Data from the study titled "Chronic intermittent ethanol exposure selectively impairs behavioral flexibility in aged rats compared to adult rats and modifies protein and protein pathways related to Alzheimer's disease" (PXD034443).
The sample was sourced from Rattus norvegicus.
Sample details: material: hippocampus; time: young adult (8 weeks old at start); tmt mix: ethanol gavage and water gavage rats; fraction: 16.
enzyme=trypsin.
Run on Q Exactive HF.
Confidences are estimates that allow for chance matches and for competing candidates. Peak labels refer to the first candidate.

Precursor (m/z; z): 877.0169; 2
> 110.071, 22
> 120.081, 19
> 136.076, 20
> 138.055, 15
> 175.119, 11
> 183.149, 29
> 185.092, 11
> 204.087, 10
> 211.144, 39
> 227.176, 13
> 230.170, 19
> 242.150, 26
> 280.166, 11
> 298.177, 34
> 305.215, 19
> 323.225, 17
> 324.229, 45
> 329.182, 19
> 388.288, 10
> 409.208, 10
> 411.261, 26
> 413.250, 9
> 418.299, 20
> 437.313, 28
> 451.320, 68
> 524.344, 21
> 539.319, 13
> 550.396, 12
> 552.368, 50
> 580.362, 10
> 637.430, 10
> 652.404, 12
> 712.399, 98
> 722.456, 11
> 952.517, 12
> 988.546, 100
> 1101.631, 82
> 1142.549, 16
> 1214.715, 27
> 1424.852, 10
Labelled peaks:
451.320 y1+
552.368 y2+
712.399 y3+
988.546 y5+
1101.631 y6+
1214.715 y7+
1424.852 y9+
242.150 b2+
329.182 b3+
539.319 b5+
652.404 b6+
409.208 b4-NH3+
183.149 PI-CO internal
185.092 SP internal
211.144 PI internal
227.176 II internal
280.166 SPI-H2O internal
298.177 SPI internal
324.229 PII internal
411.261 SPII internal
437.313 PIIL internal
550.396 PIILL internal
136.076 immonium Y
305.215 cleaved tag
Candidates:
#1 LQSPIILLYC[+57.0215]TK[+304.2071]	0.99
Calculated mass: 1752.0180 Da; Backbone bonds with an ion: 8 of 11; Protein: Glutamate receptor ionotropic, NMDA 2B (Grin2b, Q00960); Protein positions: 223-234; Precursor neutral mass: 1752.019 Da; Residues the ladder does not order: L1-Q2, P4-I5, L8-Y9